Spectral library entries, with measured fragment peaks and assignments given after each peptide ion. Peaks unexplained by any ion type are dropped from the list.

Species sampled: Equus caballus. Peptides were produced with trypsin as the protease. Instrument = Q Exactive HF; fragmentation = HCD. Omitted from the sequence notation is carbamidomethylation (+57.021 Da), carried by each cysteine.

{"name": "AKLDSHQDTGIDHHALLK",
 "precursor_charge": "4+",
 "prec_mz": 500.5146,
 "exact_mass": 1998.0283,
 "MZ": [159.077, 183.113, 200.139, 209.103, 225.098, 229.117, 260.197, 291.193, 313.224, 322.187, 359.722, 373.281, 417.236, 428.251, 435.272, 444.316, 459.246, 468.185, 495.590, 502.284, 519.247, 524.603, 542.924, 552.812, 562.945, 581.379, 600.640, 610.331, 652.339, 665.839, 674.352, 709.839, 718.436, 742.884, 833.463, 1003.568],
 "intensity": [17, 24, 63, 18, 35, 15, 51, 34, 15, 20, 90, 19, 18, 16, 15, 41, 17, 17, 24, 57, 39, 47, 35, 31, 38, 46, 100, 25, 25, 30, 21, 20, 19, 15, 28, 16],
 "annotation": ["int(TG)", "b2-NH3", "b2", "int(HA)", "int(SH)", "int(LD)", "y2", "y5++", "b3", "int(HAL)", "y6++", "y3", "y7++", "b4", "int(HALL)", "y4", "int(HHAL)", "int(DSHQ)", "y13+++", "y9++", "b14+++", "y14+++", "b15+++", "y10++", "y15+++", "y5", "y16+++", "y11++", "b6", "y12-NH3++", "y12++", "b13++", "y6", "y13++", "y7", "y9"]}
Confidence in the match: high, 99%

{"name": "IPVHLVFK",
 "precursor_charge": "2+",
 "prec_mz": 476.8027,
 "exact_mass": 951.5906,
 "MZ": [110.071, 120.081, 129.102, 130.086, 147.113, 169.134, 183.149, 197.129, 211.144, 237.136, 251.150, 276.171, 294.181, 322.200, 334.186, 350.219, 371.733, 393.250, 419.277, 420.261, 447.271, 449.288, 497.287, 506.336, 546.341, 643.392, 693.408, 742.461, 839.518],
 "intensity": [9, 10, 18, 11, 23, 26, 10, 12, 9, 5, 9, 4, 18, 18, 11, 13, 7, 8, 4, 100, 19, 5, 3, 15, 21, 48, 8, 27, 36],
 "annotation": ["imm. H", "imm. F", "y1-H2O", "y1-NH3", "y1", "int(PV-CO)", "a2", "int(PV)", "b2", "int(VH)", "int(HL)", "y2-H2O", "y2", "y5++", "int(PVH)", "int(VHL)", "y6++", "y3", "a4", "y7++", "b4", "int(VHLV)", "int(HLVF)", "y4", "int(PVHLV)", "y5", "int(PVHLVF)", "y6", "y7"]}
Confidence in the match: high, 99%

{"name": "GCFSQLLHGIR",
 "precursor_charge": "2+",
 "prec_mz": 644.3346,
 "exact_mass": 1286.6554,
 "MZ": [175.119, 190.064, 216.099, 218.060, 235.108, 345.224, 363.166, 365.130, 462.275, 465.258, 482.283, 535.812, 595.368, 635.330, 635.823, 708.452, 819.488, 836.513, 906.516, 923.543, 1053.589, 1070.613],
 "intensity": [44, 22, 10, 97, 9, 57, 7, 17, 16, 9, 80, 26, 76, 8, 8, 68, 10, 50, 13, 100, 9, 63],
 "annotation": ["y1", "a2", "int(SQ)", "b2", "int(FS)", "y3", "int(FSQ)", "b3", "y8++", "y4-NH3", "y4", "y9++", "y5", "prec-H2O++", "prec-NH3++", "y6", "y7-NH3", "y7", "y8-NH3", "y8", "y9-NH3", "y9"]}
Confidence in the match: high, 99%

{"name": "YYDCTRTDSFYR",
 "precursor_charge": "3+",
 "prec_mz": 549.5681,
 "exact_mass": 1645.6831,
 "MZ": [175.120, 299.139, 321.159, 327.134, 523.260, 540.178, 572.283, 603.272, 651.780, 652.276, 660.786, 733.312, 733.813, 742.318, 788.355],
 "intensity": [16, 42, 4, 3, 5, 3, 19, 34, 3, 6, 100, 3, 4, 78, 6],
 "annotation": ["y1", "a2", "y2-NH3", "b2", "y8++", "int(YDCT)", "y4", "y9++", "y10-H2O++", "y10-NH3++", "y10++", "y11-H2O++", "y11-H2O++ 13C", "y11++", "y6"]}
Confidence in the match: high, 99%